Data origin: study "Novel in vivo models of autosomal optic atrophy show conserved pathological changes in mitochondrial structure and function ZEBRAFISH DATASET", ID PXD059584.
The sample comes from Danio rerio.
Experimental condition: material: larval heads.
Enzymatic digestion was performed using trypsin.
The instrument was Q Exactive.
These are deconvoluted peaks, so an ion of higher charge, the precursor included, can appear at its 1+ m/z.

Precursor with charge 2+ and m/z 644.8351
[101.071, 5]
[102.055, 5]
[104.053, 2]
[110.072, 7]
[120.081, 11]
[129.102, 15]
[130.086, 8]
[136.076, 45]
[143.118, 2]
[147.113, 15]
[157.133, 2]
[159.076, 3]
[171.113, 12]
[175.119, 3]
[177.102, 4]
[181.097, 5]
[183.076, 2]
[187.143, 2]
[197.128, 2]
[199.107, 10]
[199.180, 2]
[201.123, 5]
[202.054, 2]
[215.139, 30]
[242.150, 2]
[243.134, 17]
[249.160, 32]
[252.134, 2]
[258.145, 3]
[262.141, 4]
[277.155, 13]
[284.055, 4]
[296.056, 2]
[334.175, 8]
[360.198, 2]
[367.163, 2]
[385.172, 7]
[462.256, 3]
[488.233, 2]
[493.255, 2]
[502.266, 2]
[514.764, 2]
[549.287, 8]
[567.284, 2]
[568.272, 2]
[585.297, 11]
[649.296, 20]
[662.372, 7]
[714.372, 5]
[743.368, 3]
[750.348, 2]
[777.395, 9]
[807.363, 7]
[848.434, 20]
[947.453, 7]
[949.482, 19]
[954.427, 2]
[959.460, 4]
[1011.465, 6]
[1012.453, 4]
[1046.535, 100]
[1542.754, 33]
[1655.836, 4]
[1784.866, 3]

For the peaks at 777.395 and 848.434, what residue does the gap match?
The spacing comes out at 71.039. That corresponds to alanine (A), residue mass 71.037.

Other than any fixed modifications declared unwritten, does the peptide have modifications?
The answer is no.

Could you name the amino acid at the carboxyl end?
Lysine [K].

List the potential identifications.
1. IEPTADLSSIDK (99%)

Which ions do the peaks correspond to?
m/z 1046.535: y10
m/z 215.139: a2
m/z 848.434: y8
m/z 949.482: y9
m/z 243.134: b2
m/z 129.102: y1-H2O
m/z 147.113: y1
m/z 171.113: int PT-CO
m/z 199.107: int PT
m/z 777.395: y7
m/z 130.086: y1-NH3
m/z 549.287: y5
m/z 662.372: y6
m/z 385.172: int PTAD
m/z 201.123: int LS
m/z 102.055: Imm-E
m/z 181.097: int PT-H2O
m/z 262.141: y2
m/z 462.256: y4
m/z 514.764: y10-H2O++

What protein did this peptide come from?
Titin isoform X1 (ttn.2, A0AC58GHF7), residues 27338 to 27349.

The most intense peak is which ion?
m/z 1046.535 is labelled y10, which refers to the last 10 residues (PTADLSSIDK), charge 1+.

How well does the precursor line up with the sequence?
Error in ppm: -0.1 (calculated m/z 644.8352).

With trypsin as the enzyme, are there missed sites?
None were missed.